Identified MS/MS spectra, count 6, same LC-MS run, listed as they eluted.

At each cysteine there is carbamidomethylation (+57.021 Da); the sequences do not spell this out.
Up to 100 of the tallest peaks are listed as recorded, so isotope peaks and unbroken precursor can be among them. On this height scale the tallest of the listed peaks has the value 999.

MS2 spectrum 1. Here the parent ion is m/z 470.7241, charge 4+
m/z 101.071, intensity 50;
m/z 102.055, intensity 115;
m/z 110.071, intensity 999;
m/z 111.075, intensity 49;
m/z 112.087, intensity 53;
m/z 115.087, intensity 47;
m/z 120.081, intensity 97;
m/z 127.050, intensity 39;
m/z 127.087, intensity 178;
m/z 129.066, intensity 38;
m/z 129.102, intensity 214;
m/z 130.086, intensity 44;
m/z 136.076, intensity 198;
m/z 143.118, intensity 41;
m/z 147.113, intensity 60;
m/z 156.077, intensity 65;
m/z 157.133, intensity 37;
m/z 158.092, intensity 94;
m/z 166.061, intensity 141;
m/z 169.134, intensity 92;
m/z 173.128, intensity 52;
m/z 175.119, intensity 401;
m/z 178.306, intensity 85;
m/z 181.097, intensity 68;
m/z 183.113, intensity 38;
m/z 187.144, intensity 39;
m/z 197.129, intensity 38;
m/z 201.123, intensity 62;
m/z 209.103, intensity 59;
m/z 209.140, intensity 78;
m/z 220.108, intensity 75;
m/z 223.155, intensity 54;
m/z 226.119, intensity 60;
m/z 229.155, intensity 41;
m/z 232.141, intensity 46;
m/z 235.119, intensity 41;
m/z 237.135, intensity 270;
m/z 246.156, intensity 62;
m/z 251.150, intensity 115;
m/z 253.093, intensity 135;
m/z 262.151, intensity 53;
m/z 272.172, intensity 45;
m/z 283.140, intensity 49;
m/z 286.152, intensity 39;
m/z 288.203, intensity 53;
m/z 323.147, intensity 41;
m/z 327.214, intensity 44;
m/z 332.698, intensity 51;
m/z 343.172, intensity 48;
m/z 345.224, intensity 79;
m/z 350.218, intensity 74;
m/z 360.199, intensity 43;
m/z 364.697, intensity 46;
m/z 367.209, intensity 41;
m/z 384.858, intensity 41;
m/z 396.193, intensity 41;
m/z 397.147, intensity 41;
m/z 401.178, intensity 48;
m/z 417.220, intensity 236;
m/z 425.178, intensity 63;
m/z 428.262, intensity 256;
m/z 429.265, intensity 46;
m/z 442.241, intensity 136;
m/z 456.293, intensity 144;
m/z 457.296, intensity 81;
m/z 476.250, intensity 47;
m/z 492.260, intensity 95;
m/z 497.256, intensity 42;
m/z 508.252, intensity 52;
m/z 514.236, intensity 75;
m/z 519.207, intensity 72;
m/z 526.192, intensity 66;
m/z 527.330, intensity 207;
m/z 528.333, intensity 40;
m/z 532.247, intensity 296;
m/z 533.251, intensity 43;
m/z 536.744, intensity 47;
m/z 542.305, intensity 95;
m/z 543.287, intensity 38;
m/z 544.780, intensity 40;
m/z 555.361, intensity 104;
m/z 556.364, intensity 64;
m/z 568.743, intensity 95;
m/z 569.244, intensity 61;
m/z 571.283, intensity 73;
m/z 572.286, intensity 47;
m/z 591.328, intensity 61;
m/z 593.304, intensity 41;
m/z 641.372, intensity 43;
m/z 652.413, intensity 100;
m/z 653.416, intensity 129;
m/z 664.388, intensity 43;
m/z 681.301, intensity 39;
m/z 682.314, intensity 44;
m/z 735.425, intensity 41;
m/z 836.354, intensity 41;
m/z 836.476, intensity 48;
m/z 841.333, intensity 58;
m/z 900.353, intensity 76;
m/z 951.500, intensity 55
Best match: VHLENM[Oxidation]GSHDIVDGNAR
Estimated probability: 0.99
Formula: C76H122N26O28S
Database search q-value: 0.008
Stretches of unproven order: V1-H2, E4-N5, M6-D10, I11-V12
Peaks accounted for: immonium E (102.055) | immonium H (110.071) | immonium H isotope (111.075) | immonium R-NH3 (112.087) | y1-NH3 (158.092) | y1 (175.119) | a2 (209.140) | b2 (237.135) | y2 (246.156) | y3-NH3 (343.172) | b3 (350.218) | y3 (360.199) | GSHD internal (397.147) | y4 (417.220) | y5-H2O (514.236) | y5 (532.247) | y5 isotope (533.251) | b10++ (568.743) | b10++ isotope (569.244) | b5 (593.304)

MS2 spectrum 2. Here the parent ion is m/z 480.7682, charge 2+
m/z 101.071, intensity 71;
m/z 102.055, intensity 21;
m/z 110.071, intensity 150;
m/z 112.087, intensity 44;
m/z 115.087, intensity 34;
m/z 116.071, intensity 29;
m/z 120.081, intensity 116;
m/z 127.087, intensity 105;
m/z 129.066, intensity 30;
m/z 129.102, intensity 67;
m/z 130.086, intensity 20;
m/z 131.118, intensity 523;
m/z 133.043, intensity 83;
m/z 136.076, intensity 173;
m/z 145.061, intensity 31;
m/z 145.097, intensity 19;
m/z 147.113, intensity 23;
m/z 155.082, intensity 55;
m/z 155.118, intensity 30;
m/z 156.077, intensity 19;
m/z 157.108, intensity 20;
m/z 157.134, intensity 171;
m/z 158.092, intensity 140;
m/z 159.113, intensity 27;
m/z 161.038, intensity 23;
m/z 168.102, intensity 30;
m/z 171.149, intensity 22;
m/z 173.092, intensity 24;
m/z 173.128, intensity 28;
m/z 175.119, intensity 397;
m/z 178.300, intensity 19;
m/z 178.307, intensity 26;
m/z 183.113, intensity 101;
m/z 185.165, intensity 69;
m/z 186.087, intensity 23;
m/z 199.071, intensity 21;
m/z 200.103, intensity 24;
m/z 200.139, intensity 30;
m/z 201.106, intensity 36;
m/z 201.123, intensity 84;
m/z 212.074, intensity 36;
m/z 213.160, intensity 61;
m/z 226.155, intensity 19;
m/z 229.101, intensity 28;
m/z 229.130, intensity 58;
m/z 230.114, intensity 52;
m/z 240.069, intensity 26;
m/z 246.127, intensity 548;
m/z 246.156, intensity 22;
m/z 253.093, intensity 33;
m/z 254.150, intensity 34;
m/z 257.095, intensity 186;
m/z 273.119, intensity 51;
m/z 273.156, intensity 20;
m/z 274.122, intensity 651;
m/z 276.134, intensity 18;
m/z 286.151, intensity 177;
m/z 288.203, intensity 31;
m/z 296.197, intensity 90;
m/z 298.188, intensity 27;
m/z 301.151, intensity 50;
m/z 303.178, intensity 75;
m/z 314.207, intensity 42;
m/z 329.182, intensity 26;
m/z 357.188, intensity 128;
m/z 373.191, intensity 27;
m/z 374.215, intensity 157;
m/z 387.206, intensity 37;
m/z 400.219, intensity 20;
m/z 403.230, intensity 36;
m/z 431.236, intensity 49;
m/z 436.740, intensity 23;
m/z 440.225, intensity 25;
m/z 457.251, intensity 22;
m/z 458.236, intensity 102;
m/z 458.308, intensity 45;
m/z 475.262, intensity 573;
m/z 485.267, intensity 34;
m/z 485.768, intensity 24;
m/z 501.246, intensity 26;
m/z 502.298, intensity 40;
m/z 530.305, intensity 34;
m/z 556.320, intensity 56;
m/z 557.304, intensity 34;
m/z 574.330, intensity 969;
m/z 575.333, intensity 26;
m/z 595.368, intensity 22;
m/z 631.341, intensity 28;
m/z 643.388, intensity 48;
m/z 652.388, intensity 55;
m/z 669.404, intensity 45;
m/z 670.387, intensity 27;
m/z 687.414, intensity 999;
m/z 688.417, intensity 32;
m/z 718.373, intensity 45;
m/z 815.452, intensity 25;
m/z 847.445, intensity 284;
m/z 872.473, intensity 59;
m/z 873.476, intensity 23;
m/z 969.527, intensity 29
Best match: LCIVTAGAR
Estimated probability: 0.99
Formula: C40H73N13O12S
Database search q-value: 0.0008
Stretches of unproven order: none
Peaks accounted for: AG-CO internal (101.071) | immonium R-NH3 (112.087) | AG internal (129.066) | immonium C(cam) (133.043) | TA-CO internal (145.097) | TA-H2O internal (155.082) | y1-H2O (157.108) | y1-NH3 (158.092) | TA internal (173.092) | VT-CO internal (173.128) | y1 (175.119) | VT-H2O internal (183.113) | IV-CO internal (185.165) | AGA internal (200.103) | VT internal (201.123) | IV internal (213.160) | y2-NH3 (229.130) | TAG internal (230.114) | a2 (246.127) | y2 (246.156) | b2 (274.122) | y3-NH3 (286.151) | IVT-H2O internal (296.197) | TAGA internal (301.151) | y3 (303.178) | IVT internal (314.207) | VTAG internal (329.182) | y4-NH3 (357.188) | CIV internal (373.191) | y4 (374.215) | b3 (387.206) | y5-H2O (457.251) | y5-NH3 (458.236) | y5 (475.262) | y6-H2O (556.320) | y6-NH3 (557.304) | y6 (574.330) | y6 isotope (575.333) | y7-H2O (669.404) | y7-NH3 (670.387) | y7 (687.414) | y7 isotope (688.417) | y8 (847.445)

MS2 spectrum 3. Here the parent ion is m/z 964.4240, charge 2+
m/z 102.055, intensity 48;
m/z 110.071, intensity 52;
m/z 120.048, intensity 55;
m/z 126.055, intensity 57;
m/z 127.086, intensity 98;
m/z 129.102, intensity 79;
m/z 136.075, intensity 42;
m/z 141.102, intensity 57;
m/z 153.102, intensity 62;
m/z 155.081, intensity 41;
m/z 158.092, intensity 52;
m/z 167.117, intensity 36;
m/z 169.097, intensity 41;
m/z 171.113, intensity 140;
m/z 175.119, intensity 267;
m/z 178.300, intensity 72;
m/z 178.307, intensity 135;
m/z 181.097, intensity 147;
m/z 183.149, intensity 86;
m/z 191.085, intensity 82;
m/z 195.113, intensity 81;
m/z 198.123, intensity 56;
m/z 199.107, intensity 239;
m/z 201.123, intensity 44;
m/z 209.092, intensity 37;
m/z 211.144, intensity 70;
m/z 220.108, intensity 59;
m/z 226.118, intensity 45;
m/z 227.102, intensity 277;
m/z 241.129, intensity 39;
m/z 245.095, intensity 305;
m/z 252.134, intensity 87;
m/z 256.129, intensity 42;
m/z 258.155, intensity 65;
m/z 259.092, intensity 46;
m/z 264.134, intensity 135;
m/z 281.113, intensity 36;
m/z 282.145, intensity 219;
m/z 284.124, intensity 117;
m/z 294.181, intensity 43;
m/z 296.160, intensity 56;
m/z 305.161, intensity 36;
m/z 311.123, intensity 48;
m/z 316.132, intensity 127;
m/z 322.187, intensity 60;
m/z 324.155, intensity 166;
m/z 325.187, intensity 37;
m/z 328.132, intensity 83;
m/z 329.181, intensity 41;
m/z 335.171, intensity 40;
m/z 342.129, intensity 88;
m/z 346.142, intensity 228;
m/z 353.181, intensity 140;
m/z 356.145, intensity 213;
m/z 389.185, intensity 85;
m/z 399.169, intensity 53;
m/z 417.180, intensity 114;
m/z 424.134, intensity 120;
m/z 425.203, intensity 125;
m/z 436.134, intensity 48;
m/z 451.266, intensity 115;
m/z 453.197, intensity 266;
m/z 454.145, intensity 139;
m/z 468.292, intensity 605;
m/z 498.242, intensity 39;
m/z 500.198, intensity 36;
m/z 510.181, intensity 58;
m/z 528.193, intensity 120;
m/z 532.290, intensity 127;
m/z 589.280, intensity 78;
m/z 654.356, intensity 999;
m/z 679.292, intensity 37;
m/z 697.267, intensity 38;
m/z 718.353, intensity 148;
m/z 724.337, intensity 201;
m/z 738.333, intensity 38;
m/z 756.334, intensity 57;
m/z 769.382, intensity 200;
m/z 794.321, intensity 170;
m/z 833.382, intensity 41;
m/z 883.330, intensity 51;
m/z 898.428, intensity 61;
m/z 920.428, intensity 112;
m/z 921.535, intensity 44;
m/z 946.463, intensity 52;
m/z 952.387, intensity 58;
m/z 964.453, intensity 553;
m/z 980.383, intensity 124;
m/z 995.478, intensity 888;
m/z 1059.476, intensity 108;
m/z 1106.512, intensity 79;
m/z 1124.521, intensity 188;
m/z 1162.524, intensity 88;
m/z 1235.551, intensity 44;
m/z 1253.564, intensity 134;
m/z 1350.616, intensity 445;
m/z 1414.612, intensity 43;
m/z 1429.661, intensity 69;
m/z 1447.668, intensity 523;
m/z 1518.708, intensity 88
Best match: TPM[Oxidation]APPEEPEDGEPIM[Oxidation]R
Estimated probability: 0.90
Formula: C80H126N20O31S2
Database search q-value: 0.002
Protein's organism: Scylla paramamosain
Stretches of unproven order: T1-P2, P6-E8, P9-E10, G12-E13, P14-M16
Peaks accounted for: immonium E (102.055) | y1-NH3 (158.092) | a2 (171.113) | y1 (175.119) | b2-H2O (181.097) | b2 (199.107) | y2-CH4SO (258.155) | b3-CH4SO (282.145) | b3-H2O (328.132) | b3 (346.142) | b4-CH4SO (353.181) | a4 (389.185) | b4-H2O (399.169) | b4 (417.180) | y4-CH4SO (468.292) | y4 (532.290) | y6-CH4SO (654.356) | y6 (718.353) | y13-CH4SO++ (724.337) | y13++ (756.334) | y7-CH4SO (769.382) | y7 (833.382) | y8-CH4SO (898.428) | y9-CH4SO (995.478) | y9 (1059.476) | y10-CH4SO (1124.521) | y11-CH4SO (1253.564) | y12-CH4SO (1350.616) | y12 (1414.612) | y13-CH4SO (1447.668) | y14-CH4SO (1518.708)

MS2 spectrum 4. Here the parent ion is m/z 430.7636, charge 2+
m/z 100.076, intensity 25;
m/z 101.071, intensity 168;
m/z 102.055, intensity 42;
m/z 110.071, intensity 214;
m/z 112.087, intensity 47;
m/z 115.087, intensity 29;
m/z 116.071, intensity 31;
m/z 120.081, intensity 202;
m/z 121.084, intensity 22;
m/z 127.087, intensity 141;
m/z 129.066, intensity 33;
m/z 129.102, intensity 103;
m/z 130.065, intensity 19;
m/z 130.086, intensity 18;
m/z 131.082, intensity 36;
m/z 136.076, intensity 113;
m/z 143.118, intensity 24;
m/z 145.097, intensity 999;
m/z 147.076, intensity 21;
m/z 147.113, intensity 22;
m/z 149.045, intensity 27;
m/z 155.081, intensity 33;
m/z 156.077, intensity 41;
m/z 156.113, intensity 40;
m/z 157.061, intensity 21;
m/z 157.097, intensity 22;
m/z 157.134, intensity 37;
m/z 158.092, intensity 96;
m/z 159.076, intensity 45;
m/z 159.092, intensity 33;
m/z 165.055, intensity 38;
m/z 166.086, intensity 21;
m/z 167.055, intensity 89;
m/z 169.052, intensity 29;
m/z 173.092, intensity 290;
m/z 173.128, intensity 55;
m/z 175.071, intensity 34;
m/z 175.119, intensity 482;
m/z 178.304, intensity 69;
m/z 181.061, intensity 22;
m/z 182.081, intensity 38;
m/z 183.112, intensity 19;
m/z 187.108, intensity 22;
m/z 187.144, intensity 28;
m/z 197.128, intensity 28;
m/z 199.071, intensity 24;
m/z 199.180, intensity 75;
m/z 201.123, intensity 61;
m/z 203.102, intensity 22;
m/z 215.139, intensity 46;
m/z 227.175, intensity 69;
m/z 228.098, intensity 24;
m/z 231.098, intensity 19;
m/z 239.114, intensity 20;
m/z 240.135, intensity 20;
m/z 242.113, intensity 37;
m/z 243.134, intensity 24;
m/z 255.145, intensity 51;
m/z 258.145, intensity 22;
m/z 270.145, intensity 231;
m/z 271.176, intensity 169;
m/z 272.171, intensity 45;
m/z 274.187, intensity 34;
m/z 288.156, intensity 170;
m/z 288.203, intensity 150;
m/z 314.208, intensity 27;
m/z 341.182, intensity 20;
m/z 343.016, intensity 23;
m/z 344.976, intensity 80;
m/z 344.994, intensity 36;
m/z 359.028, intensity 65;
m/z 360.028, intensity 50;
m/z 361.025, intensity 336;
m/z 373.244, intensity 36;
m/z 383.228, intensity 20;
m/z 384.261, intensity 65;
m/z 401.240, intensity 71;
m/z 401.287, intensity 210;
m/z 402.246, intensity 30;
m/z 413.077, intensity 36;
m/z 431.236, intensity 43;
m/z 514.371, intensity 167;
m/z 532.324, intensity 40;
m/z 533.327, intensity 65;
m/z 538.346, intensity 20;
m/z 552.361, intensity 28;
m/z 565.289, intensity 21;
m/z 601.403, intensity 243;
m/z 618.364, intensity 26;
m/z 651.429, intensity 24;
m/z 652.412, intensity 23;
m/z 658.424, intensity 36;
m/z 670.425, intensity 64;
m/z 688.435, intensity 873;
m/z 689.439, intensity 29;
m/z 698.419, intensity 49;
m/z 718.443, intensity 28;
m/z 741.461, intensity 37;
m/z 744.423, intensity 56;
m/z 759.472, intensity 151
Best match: TASSLILR
Estimated probability: 0.99
Formula: C37H69N11O12
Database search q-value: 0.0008
Stretches of unproven order: none
Peaks accounted for: immonium R-NH3 (112.087) | AS-CO internal (131.082) | a2 (145.097) | SS-CO internal (147.076) | b2-H2O (155.081) | SS-H2O internal (157.061) | y1-NH3 (158.092) | AS internal (159.076) | b2 (173.092) | SL-CO internal (173.128) | SS internal (175.071) | y1 (175.119) | SL-H2O internal (183.112) | LI-CO internal (199.180) | SL internal (201.123) | LI internal (227.175) | b3-H2O (242.113) | SSL-H2O internal (270.145) | y2-NH3 (271.176) | SSL internal (288.156) | y2 (288.203) | SLI internal (314.208) | y3-NH3 (384.261) | SSLI internal (401.240) | y3 (401.287) | SSLI internal isotope (402.246) | y4 (514.371) | y5 (601.403) | y6-H2O (670.425) | y6 (688.435) | y6 isotope (689.439) | y7-H2O (741.461) | y7 (759.472)

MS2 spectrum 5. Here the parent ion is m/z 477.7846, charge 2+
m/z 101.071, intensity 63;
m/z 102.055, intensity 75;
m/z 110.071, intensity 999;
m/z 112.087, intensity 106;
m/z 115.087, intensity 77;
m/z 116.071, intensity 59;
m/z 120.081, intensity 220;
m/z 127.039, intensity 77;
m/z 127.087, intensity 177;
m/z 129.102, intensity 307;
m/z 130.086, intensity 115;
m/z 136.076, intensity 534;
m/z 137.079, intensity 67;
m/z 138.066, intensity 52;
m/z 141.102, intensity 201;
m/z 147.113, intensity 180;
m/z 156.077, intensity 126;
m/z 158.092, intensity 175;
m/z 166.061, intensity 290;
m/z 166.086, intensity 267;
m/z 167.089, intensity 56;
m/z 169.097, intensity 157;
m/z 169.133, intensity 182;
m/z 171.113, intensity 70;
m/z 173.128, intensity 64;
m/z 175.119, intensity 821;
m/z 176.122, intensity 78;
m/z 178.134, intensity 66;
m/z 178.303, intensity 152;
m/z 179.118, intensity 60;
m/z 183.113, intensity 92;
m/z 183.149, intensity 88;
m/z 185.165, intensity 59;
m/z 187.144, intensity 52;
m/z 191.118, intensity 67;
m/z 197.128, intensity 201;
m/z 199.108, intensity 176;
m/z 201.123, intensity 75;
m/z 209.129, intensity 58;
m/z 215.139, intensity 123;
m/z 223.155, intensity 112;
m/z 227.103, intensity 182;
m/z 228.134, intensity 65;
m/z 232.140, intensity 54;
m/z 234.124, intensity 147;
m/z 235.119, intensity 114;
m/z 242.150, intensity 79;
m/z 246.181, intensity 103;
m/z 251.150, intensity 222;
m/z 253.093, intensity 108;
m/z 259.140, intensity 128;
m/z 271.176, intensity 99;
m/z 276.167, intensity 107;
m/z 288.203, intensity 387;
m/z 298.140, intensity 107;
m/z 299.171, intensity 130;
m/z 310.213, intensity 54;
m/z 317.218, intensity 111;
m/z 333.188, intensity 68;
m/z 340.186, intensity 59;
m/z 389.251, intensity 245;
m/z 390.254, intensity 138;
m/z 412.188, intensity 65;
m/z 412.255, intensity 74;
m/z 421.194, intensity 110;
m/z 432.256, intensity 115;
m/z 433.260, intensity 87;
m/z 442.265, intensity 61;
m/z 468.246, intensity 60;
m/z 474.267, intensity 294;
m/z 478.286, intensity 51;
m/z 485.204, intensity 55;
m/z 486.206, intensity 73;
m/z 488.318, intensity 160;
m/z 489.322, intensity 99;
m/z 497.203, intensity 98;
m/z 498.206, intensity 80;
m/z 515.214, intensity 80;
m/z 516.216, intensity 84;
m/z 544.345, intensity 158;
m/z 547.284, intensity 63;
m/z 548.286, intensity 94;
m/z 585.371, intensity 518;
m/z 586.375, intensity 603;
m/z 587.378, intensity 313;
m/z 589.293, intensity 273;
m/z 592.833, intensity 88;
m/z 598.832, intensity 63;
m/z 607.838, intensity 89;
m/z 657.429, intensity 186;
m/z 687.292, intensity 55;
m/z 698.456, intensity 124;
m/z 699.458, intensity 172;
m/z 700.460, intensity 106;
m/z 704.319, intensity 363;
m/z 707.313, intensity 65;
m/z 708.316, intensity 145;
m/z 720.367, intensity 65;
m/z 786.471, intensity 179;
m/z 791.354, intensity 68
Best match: APELGAVAVK
Estimated probability: 0.90
Formula: C43H75N11O13
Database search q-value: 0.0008
Protein's organism: Scylla paramamosain
Stretches of unproven order: A6-V7
Peaks accounted for: immonium E (102.055) | y1-H2O (129.102) | y1-NH3 (130.086) | a2 (141.102) | y1 (147.113) | b2 (169.097) | y2 (246.181) | b3 (298.140) | y3 (317.218) | y9++ (442.265) | b5 (468.246) | y6 (544.345) | y7 (657.429) | y8 (786.471)

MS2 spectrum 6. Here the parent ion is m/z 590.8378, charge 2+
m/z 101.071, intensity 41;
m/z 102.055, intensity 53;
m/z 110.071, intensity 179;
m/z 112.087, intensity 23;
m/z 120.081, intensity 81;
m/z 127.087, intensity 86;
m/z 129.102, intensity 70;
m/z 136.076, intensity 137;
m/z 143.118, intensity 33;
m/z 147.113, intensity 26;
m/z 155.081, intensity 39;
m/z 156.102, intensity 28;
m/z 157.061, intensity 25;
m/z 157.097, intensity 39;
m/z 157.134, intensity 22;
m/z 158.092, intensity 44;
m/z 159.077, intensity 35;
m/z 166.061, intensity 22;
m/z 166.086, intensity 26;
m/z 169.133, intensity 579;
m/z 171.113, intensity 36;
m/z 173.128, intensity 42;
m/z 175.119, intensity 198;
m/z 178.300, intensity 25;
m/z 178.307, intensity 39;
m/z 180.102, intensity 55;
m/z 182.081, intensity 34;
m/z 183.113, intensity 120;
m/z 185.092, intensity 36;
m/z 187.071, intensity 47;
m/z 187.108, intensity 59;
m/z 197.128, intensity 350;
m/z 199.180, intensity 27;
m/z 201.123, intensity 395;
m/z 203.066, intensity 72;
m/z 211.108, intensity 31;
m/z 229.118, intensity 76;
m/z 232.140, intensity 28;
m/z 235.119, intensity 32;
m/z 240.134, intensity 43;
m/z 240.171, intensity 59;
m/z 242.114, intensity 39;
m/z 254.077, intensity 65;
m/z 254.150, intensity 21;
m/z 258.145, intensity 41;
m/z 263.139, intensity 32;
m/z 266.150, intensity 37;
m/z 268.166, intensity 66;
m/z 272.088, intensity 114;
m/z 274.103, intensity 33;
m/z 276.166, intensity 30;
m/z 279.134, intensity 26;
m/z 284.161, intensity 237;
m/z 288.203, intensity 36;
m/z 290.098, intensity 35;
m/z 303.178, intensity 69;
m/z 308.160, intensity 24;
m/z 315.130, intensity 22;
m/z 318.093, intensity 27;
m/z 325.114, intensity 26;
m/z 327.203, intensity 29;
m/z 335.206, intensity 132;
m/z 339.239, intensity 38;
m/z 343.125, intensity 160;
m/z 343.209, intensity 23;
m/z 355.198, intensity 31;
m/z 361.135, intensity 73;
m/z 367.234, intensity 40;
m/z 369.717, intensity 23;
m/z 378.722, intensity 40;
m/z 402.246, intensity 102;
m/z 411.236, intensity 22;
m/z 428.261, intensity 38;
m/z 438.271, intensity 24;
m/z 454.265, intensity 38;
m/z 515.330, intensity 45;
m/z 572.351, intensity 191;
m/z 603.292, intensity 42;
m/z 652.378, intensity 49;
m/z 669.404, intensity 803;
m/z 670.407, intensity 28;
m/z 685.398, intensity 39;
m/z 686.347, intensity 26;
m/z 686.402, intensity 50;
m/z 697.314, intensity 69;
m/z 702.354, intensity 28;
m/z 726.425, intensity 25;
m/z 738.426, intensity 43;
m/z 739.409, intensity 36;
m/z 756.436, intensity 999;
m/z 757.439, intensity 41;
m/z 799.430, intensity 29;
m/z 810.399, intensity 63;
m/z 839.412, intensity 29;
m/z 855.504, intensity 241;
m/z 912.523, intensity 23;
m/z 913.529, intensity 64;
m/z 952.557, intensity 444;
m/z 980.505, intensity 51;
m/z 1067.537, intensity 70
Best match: EVPVSPGLVAGR
Estimated probability: 0.99
Formula: C52H89N15O16
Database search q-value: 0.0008
Protein's organism: Scylla paramamosain
Stretches of unproven order: E1-V2
Peaks accounted for: a1 (102.055) | immonium R-NH3 (112.087) | PG-CO internal (127.087) | GL-CO internal (143.118) | PG internal (155.081) | SP-CO internal (157.097) | y1-NH3 (158.092) | VP-CO internal (169.133) | GL internal (171.113) | y1 (175.119) | SP internal (185.092) | VS internal (187.108) | VP internal (197.128) | a2 (201.123) | b2-H2O (211.108) | b2 (229.118) | y2 (232.140) | SPG internal (242.114) | PVS-H2O internal (266.150) | PGL internal (268.166) | PVS internal (284.161) | y3 (303.178) | b3-H2O (308.160) | y7++ (335.206) | SPGL internal (355.198) | PGLV internal (367.234) | y8-H2O++ (369.717) | y8++ (378.722) | y4 (402.246) | PGLVA internal (438.271) | y5 (515.330) | y6 (572.351) | y7-NH3 (652.378) | y7 (669.404) | y7 isotope (670.407) | y8-H2O (738.426) | y8-NH3 (739.409) | y8 (756.436) | y8 isotope (757.439) | y9 (855.504) | y10 (952.557)

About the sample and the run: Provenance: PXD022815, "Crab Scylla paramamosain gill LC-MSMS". The sample was prepared from Scylla paramamosain. Gill proteins extracted with 8 M urea and sonication, cleaned up, separated by SDS-PAGE in five fractions, in-gel trypsin digestion, fractions pooled; C18 nanoLC with 194 min gradient on Orbitrap Fusion Lumos, DDA HCD; MaxQuant LFQ. Digestion protease: trypsin. Acquisition: HCD on Orbitrap Fusion Lumos.